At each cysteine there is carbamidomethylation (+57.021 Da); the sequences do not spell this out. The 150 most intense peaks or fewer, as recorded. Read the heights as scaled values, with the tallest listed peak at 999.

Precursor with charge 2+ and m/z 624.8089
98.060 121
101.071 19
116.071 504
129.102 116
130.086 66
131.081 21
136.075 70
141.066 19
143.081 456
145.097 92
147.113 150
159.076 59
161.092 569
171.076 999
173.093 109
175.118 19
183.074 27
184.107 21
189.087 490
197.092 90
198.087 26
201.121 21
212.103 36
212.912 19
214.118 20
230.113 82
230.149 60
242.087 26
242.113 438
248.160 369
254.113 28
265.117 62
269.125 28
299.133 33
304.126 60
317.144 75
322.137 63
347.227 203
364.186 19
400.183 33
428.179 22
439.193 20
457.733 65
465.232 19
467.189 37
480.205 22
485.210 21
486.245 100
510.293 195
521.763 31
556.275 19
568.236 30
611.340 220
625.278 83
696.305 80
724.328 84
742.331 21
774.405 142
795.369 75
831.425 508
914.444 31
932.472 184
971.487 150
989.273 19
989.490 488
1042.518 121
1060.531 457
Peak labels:
147.113  y_1
248.160  y_2
347.227  y_3
510.293  y_4
611.340  y_5
774.405  y_6
831.425  y_7
932.472  y_8
989.490  y_9
1060.531  y_10
189.087  b_2
317.144  b_4
129.102  y_1-18
130.086  y_1-17
230.149  y_2-18
457.733  y_8-18^2
971.487  y_9-18
486.245  y_9-18^2
1042.518  y_10-18
521.763  y_10-18^2
171.076  b_2-18
242.113  b_3-18
299.133  b_4-18
400.183  b_5-18
161.092  a_2
131.081  int. GT-28
141.066  int. GT-18
145.097  int. TA-28
159.076  int. GT
173.093  int. TA
201.121  int. VT
212.103  int. TAG-18
230.113  int. TAG
265.117  int. YT
322.137  int. TGY
364.186  int. TYV
428.179  int. YTY
465.232  int. TYVT
136.075  imm. Y
Suggested sequence: STAGTGYTYVTK
Certainty: 99%
Modifications: none; Elemental formula: C55H85N13O20; Precursor mass error: -0.1 ppm; Explained intensity: 78%

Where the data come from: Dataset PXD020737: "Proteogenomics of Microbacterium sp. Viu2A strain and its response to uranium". Sampled organism(s): Microbacterium sp. Sample conditions: strain: Viu2A. Digestion was done with trypsin. The peptides were measured on Q Exactive HF.